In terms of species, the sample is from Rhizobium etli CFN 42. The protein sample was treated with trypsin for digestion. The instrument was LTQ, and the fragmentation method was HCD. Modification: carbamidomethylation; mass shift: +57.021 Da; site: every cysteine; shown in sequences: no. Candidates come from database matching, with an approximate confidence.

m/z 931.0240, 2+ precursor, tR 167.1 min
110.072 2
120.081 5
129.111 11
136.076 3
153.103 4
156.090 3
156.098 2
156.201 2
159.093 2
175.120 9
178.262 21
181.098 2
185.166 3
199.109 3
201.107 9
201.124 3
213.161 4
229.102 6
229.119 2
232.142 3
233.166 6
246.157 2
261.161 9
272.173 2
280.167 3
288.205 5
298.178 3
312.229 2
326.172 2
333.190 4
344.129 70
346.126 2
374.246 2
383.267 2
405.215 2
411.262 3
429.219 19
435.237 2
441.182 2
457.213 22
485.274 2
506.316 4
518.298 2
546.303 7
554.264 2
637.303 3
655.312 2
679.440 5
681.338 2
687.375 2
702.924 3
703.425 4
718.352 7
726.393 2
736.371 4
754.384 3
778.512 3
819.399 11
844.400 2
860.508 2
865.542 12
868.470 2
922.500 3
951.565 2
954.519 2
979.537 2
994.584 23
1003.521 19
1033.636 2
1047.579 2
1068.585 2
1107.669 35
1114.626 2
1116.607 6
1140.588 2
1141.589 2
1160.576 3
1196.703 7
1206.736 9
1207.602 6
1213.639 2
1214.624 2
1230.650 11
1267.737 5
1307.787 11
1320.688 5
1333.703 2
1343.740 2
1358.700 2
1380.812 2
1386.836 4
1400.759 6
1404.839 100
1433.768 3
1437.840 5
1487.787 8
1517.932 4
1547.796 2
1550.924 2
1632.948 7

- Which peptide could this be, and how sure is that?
  FLISGLNLALTGDAQTAR [very likely]

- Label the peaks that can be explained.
  120.081 (imm. F) | 175.120 (y1+) | 233.166 (a2+) | 246.157 (y2+) | 261.161 (b2+) | 374.246 (b3+) | 518.298 (b5+) | 546.303 (y5+) | 718.352 (y7+) | 819.399 (y8+) | 922.500 (p-NH3++) | 1003.521 (y10+) | 1116.607 (y11+) | 1230.650 (y12+) | 1343.740 (y13+) | 1400.759 (y14+) | 1487.787 (y15+)

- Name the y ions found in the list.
  y1, y2, y5, y7, y8, y10, y11, y12, y13, y14 and y15.